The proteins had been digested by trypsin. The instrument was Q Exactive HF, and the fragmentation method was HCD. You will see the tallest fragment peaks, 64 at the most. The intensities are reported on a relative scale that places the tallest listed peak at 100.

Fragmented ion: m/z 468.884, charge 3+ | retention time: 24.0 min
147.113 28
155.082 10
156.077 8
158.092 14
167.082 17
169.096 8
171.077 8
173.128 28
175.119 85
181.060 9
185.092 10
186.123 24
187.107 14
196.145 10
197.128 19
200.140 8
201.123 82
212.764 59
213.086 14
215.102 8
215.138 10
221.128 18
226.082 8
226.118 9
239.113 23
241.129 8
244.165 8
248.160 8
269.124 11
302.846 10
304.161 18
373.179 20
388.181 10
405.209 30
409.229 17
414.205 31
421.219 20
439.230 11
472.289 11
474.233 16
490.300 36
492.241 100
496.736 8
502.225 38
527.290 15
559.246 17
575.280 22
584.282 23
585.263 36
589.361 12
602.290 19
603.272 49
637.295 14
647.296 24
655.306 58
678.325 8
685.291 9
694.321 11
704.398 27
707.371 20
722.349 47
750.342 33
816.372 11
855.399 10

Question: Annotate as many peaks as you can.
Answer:
y1 +R	175.119
y2 +E	304.161
y3 +T	405.209
y4 +S	492.241
y5 +Y	655.306
b3 +TRD	373.179
b4 +E	502.225
b5 +T	603.272
b6 +F	750.342
y1-NH3	158.092
y3-NH3	388.181
y4-H2O	474.233
y5-H2O	637.295
b2-NH3	241.129
b5-H2O	585.263
a5	575.280
a6	722.349

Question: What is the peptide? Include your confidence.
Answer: TRDETFYSTER
Certainty: firm

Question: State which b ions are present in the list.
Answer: b3, b4, b5 and b6.